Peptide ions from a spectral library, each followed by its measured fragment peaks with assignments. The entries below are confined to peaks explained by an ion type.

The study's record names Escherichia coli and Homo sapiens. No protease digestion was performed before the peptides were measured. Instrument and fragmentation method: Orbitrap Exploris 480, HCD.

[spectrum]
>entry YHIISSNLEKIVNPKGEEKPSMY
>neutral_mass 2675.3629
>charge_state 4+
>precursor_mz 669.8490
ProductMz | Intensity | Ion
110.07 | 50 | imm. H
136.08 | 52 | imm. Y
173.13 | 16 | internal IS-CO
182.08 | 13 | y1
185.09 | 7 | internal PS
199.18 | 29 | internal II-CO
201.12 | 14 | internal IS
223.16 | 7 | internal HI-CO
226.16 | 27 | internal PK
227.18 | 10 | internal II
251.15 | 8 | internal HI
273.14 | 24 | a2
301.13 | 100 | b2
414.21 | 32 | b3
497.21 | 19 | y4
527.31 | 7 | b4
583.28 | 11 | y10++
629.08 | 15 | y22++++
629.34 | 22 | y22++++ 13C
629.58 | 16 | y22++++ 13C2
665.35 | 7 | precursor-H2O++++
717.37 | 14 | y19+++
727.41 | 7 | b19+++
746.38 | 15 | y13++
755.06 | 21 | y20+++
792.76 | 19 | y21+++
797.40 | 7 | b7-H2O
810.43 | 13 | y14++
815.41 | 15 | b7
874.95 | 14 | y15++
928.50 | 8 | b8
940.40 | 31 | y8
1057.53 | 8 | b9
1075.56 | 18 | y19++
1165.56 | 8 | y10
Est. probability: 99%

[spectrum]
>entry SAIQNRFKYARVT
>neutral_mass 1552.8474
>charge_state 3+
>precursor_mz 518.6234
ProductMz | Intensity | Ion
120.08 | 11 | imm. F
131.08 | 55 | a2
136.08 | 14 | imm. Y
159.08 | 24 | b2
446.28 | 8 | y4
465.93 | 16 | y11+++
489.61 | 10 | y12+++
512.95 | 5 | precursor-NH3+++
546.32 | 7 | internal NRFK
577.83 | 29 | y9++
609.34 | 24 | y5
632.85 | 7 | y10-H2O++
633.34 | 25 | y10-NH3++
641.86 | 100 | y10++
689.88 | 14 | y11-NH3++
698.40 | 98 | y11++
733.92 | 15 | y12++
737.42 | 5 | y6
884.50 | 5 | y7
Est. probability: 99%

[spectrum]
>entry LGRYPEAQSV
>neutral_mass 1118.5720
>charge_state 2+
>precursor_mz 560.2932
ProductMz | Intensity | Ion
118.09 | 28 | y1
136.08 | 89 | imm. Y
143.12 | 23 | a2
187.11 | 18 | y2-H2O
205.12 | 86 | y2
315.16 | 13 | y3-H2O
327.21 | 15 | b3
358.69 | 16 | b6++
394.21 | 20 | b7++
458.23 | 15 | b8++
490.28 | 21 | b4
688.38 | 21 | a6
716.37 | 91 | b6
759.41 | 30 | a7
787.41 | 95 | b7
887.48 | 39 | a8
915.47 | 100 | b8
Est. probability: 99%

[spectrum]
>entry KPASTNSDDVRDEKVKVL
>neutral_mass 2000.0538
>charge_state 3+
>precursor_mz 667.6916
ProductMz | Intensity | Ion
141.10 | 14 | internal PA-CO
169.10 | 16 | internal PA
226.15 | 23 | b2
228.17 | 17 | internal KV
231.17 | 32 | y2
279.18 | 15 | b3-H2O
359.27 | 30 | y3
543.34 | 99 | y9++
600.85 | 10 | y10++
635.30 | 22 | b12-NH3++
661.69 | 28 | precursor-H2O+++
662.02 | 63 | precursor-NH3+++
708.32 | 16 | b13++
772.37 | 23 | b14++
809.43 | 11 | y14++
812.90 | 19 | b15-H2O++
813.40 | 28 | b15-NH3++
821.91 | 64 | b15++
852.94 | 23 | y15++
877.44 | 10 | b16-NH3++
885.96 | 26 | b16++
888.46 | 40 | y16++
898.39 | 14 | b9-H2O
899.37 | 15 | b9-NH3
916.40 | 100 | b9
927.98 | 11 | y17-H2O++
928.48 | 15 | y17-NH3++
936.99 | 92 | y17++
Est. probability: 99%